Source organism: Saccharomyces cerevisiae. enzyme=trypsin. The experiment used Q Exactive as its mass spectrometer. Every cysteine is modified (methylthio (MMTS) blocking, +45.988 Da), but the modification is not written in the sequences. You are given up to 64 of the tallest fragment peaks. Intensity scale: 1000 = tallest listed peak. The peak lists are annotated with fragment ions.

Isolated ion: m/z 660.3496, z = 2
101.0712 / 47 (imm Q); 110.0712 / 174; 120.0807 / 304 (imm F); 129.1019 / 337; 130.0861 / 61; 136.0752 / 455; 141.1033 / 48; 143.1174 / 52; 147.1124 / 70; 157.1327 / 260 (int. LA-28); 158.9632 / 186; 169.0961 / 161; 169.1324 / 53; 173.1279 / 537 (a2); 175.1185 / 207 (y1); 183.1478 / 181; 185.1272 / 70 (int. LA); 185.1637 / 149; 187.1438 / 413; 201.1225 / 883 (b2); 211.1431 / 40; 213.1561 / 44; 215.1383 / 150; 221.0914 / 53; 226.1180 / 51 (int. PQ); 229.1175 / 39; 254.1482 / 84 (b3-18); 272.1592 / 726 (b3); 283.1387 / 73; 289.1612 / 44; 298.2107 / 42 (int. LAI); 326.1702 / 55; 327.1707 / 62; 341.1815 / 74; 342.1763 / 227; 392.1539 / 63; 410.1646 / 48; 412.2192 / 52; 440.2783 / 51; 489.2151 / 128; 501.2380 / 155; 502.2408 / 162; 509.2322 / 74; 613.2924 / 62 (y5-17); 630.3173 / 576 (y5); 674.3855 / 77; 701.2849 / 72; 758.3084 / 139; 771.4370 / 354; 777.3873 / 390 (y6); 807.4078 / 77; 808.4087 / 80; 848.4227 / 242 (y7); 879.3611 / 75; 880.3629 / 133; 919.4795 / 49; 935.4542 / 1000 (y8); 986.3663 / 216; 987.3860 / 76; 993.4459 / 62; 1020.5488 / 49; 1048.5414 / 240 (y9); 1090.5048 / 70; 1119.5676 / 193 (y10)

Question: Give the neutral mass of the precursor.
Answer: Multiplying (m/z − 1.00728) by 2 gives a neutral mass of 1318.685 Da.

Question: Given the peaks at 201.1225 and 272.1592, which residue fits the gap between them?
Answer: The residue matching the gap of 71.0367 is alanine (A), residue mass 71.0371.

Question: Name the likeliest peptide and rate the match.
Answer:
* SLAISAFPQTER (confidence 99%)

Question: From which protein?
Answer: Inner nuclear membrane protein HEH2 (HEH2, Q03281), residues 358 to 369.